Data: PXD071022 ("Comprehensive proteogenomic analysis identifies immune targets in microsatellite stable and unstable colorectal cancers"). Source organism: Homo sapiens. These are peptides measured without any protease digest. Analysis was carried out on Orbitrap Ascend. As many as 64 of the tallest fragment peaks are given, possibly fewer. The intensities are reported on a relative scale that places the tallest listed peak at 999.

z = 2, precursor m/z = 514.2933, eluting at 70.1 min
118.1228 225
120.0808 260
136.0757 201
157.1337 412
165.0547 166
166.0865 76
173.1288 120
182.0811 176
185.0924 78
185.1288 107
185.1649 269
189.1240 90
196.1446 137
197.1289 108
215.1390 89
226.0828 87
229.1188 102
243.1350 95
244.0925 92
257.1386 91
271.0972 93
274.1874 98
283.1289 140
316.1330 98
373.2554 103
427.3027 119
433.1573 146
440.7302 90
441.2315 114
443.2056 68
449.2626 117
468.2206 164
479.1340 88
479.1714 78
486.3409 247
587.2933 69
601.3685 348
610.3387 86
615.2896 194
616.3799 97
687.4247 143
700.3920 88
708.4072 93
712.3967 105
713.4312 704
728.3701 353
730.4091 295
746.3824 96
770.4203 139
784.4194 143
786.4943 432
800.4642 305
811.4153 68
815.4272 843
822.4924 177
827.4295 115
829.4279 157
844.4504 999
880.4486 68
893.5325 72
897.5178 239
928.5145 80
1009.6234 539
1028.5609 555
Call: VIDDRLPTV
Chance of being right: 0.90
Calculated monoisotopic mass: 1026.5710 Da
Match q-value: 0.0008
From protein: Calpain-5 (CAPN5, O15484)
Location: 135-143
Neutral mass: 1026.572 Da
Order not fixed by the main ion series: R5-L6, P7-V9
What each peak is:
118.1228 225 ?
120.0808 260 ?
136.0757 201 ?
157.1337 412 ?
165.0547 166 ?
166.0865 76 ?
173.1288 120 ?
182.0811 176 ?
185.0924 78 ?
185.1288 107 ?
185.1649 269 a(2)
189.1240 90 ?
196.1446 137 ?
197.1289 108 ?
215.1390 89 ?
226.0828 87 ?
229.1188 102 ?
243.1350 95 ?
244.0925 92 ?
257.1386 91 ?
271.0972 93 ?
274.1874 98 ?
283.1289 140 ?
316.1330 98 ?
373.2554 103 ?
427.3027 119 ?
433.1573 146 ?
440.7302 90 ?
441.2315 114 ?
443.2056 68 b(4)
449.2626 117 ?
468.2206 164 ?
479.1340 88 ?
479.1714 78 ?
486.3409 247 ?
587.2933 69 ?
601.3685 348 ?
610.3387 86 ?
615.2896 194 ?
616.3799 97 ?
687.4247 143 ?
700.3920 88 y(6)
708.4072 93 ?
712.3967 105 b(6)
713.4312 704 ?
728.3701 353 ?
730.4091 295 ?
746.3824 96 ?
770.4203 139 ?
784.4194 143 ?
786.4943 432 ?
800.4642 305 ?
811.4153 68 ?
815.4272 843 y(7)
822.4924 177 ?
827.4295 115 ?
829.4279 157 ?
844.4504 999 ?
880.4486 68 ?
893.5325 72 ?
897.5178 239 ?
928.5145 80 y(8)
1009.6234 539 ?
1028.5609 555 ?